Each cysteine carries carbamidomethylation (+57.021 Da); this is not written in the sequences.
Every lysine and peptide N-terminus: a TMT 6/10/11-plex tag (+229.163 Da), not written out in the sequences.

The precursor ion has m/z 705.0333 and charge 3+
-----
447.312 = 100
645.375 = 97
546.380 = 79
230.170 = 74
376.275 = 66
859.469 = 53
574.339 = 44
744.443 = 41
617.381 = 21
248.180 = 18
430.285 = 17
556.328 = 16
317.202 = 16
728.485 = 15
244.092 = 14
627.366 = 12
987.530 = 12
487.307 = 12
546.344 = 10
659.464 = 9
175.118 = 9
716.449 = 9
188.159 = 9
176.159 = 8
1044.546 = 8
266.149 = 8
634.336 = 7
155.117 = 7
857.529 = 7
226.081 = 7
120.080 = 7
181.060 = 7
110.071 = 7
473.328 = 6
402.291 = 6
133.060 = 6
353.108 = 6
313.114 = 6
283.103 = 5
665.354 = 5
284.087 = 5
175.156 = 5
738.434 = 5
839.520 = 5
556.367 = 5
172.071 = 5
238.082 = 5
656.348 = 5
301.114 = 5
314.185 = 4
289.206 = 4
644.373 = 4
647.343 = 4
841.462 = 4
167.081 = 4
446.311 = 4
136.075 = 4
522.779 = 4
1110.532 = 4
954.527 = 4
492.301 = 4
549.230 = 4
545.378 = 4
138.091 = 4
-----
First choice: SIGSAVDQGNES[Phospho]IVAK [high]
Modified residues: phosphorylation on S12; Precursor error: -4.2 ppm; Cleavages seen: 13 of 15; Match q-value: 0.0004; Neutral mass: 2112.078 Da
Peak labels: y1 376.28; y2 447.31; y3 546.38; y4 659.46; b1 317.20; b2 430.29; b3 487.31; b4 574.34; b5 645.38; b6 744.44; b7 859.47; b8 987.53; b9 1044.55; y5-H3PO4 728.49; y6-H3PO4 857.53; b4-H2O 556.33; b5-H2O 627.37; b7-H2O 841.46; a1 289.21; a2 402.29; a4 546.34; a5 617.38; a6 716.45; GN internal 172.07; DQ internal 244.09; DQG internal 301.11; whole tag 230.17

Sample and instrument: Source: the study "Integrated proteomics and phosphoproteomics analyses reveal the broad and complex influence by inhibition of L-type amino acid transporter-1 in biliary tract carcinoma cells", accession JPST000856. The sample originates from Homo sapiens. Experimental condition: strain: KKU-213; material: biliary tract cancer cells; extract: IMAC phosphopeptide enrichment. The protease used was trypsin. Tandem mass spectra were obtained on Q Exactive.